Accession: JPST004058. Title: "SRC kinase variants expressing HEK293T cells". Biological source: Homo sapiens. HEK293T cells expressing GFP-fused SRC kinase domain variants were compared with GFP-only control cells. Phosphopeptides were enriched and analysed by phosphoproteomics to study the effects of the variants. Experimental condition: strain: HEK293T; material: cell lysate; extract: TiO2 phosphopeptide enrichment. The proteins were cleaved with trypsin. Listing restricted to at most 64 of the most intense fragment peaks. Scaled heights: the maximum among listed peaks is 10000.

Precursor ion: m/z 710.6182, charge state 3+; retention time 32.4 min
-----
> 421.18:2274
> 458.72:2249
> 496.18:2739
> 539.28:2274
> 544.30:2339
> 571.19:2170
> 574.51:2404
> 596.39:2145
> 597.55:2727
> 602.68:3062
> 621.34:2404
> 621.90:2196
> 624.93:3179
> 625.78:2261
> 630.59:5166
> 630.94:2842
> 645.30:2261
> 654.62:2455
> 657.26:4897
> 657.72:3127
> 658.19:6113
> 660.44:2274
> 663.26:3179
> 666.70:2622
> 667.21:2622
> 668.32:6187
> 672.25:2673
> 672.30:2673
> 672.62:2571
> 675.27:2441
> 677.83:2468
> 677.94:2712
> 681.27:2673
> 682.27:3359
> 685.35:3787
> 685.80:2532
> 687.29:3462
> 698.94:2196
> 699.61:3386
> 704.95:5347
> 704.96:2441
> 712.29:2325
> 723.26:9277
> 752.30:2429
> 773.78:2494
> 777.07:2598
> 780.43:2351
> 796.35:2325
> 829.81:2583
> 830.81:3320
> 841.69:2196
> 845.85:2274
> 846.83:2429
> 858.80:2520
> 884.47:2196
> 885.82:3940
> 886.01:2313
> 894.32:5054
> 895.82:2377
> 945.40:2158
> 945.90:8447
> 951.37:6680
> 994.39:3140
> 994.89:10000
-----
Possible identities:
1. AASIENVLQDS(+79.97)S(+79.97)PEHC(+57.02)GR (90%)
Chemical formula: C79H130N26O37P2S
Calculated mass: 2128.8286 Da
Precursor mass error: +1.9 ppm
Matched intensity: 31%
Backbone bonds with an ion: 6 of 17
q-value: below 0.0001
Source protein: E3 ubiquitin-protein ligase MGRN1 (MGRN1, O60291)
Position in protein: 513-530
Organism: Homo sapiens
Order taken from the database: S3-I4, N6-V7, D10-R18
Assigned peaks: {"496.18": "y8-H3PO4++", "602.68": "y9++", "658.19": "y10-NH3++", "663.26": "y16+++", "666.70": "y10++", "667.21": "y10++ M+1", "668.32": "b7-NH3", "685.35": "b7", "704.95": "precursor-NH3+++", "723.26": "y11++", "780.43": "b8-H2O", "829.81": "y13++", "885.82": "y14-NH3++", "894.32": "y14++", "945.40": "y16-H3PO4++", "994.39": "y16++"}